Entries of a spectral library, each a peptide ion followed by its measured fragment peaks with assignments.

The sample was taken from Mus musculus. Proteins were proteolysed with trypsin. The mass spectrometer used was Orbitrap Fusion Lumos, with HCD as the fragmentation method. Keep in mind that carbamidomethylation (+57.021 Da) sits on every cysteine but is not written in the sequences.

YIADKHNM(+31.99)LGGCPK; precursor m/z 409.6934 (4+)
136.075;100 "Y immonium", 147.043;8
147.112;7 "y1", 157.132;5 "int. IA-CO"
161.127;2, 175.117;3
181.610;2, 185.127;2 "int. IA"
187.070;2 "int. AD", 195.111;15
204.137;3, 209.127;2
212.138;5, 226.117;5
226.153;17 "y2-H2O", 231.122;20
240.133;3, 244.128;4 "int. DK"
244.164;60 "y2", 249.158;42 "a2"
252.107;5 "int. HN", 252.132;2
258.180;11, 268.127;6
269.159;2, 275.079;4 "int. GGC"
277.153;4 "b2", 278.078;3 "int. NM(+31.99)"
280.127;2, 288.665;2
289.636;2, 296.171;2
297.154;5, 300.155;2 "int. IAD"
311.157;3, 315.165;3 "int. ADK"
317.667;3, 324.165;5
324.226;6, 325.150;10
325.222;2, 340.179;2
353.217;7, 359.186;4
363.175;4, 363.663;3
365.216;2, 367.699;5
372.176;3, 373.217;2
381.261;2, 381.696;2
386.183;2 "y3-H2O", 392.227;6
399.699;4, 403.144;2
404.194;5 "y3", 407.696;4
415.138;2 "int. HNM(+31.99)", 415.227;3
416.201;2, 432.163;2
434.212;8, 452.222;2 "int. ADKH"
459.199;2, 460.164;2
461.216;7 "y4", 463.238;2
475.229;2, 483.200;2
490.242;2, 495.228;3 "int. DKHN"
517.188;3, 518.237;24 "y5"
523.229;10 "y9++", 528.221;2 "int. HNM(+31.99)L"
532.253;7, 535.198;5
547.295;2, 566.266;4
578.264;3, 587.275;5 "y10++"
611.349;2, 621.307;2
631.321;4 "y6", 636.281;3 "y11-NH3++"
642.265;3, 644.789;2 "y11++"
649.300;5, 658.259;2
680.309;3 "y12++", 725.390;3
729.294;4, 730.288;2
794.349;3 "y7", 798.382;2
802.292;2, 842.410;2 "b7"
908.393;6 "y8", 1045.446;6 "y9"
Assignment confidence: very likely